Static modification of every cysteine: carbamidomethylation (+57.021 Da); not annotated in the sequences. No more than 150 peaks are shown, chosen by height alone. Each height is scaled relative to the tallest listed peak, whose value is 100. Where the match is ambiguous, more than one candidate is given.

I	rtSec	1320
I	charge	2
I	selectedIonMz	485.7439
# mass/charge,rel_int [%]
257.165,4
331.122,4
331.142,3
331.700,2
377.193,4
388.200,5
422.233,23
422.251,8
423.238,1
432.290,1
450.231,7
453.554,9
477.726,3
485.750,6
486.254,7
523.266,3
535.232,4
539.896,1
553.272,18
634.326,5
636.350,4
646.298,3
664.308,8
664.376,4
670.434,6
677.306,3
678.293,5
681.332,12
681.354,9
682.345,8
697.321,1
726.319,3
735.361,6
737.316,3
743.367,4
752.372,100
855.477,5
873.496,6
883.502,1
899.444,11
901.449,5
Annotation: 422.233: y3 +FQK, 553.272: y4 +M, 681.332: y5 +Q, 752.372: y6 +A, 899.444: y7 +F, 450.231: y7^2, 664.308: y5-NH3, 735.361: y6-NH3, 678.293: b6-H2O, 331.142: internal AQM, 535.232: internal QMFQ, 423.238: y3 M+1
Shortlist: {"AFAQMFQK": "99%"}
Elemental formula: C45H67N11O11S | Calculated monoisotopic mass: 969.4742 Da | Precursor mass error: -1.0 ppm | Bonds covered: 5 of 7 | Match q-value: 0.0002 | Precursor neutral mass: 969.473 Da | Residues the ladder does not order: F6-K8

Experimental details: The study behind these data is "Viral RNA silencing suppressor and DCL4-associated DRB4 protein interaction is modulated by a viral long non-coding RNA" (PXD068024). organism=Nicotiana benthamiana. The study searches for host protein partners of the beet necrotic yellow vein virus silencing suppressor p14 in Nicotiana benthamiana leaves. Partners were captured by anti-Flag immunoprecipitation of transiently expressed Flag-p14 (against untagged p14) and by TurboID proximity labelling of TurboID-EYFP-p14 (against TurboID-EYFP), three biological replicates per construct, followed by LC-MS/MS. Sample conditions: material: leaf; treatment: TurboID-EYFP-p14 (bait); extract: streptavidin enrichment of biotinylated proteins; dose: 200 µM biotin; time: 40 h post-infiltration plus 6 h biotin; method: timsTOF Pro 2, DDA. Digested with trypsin.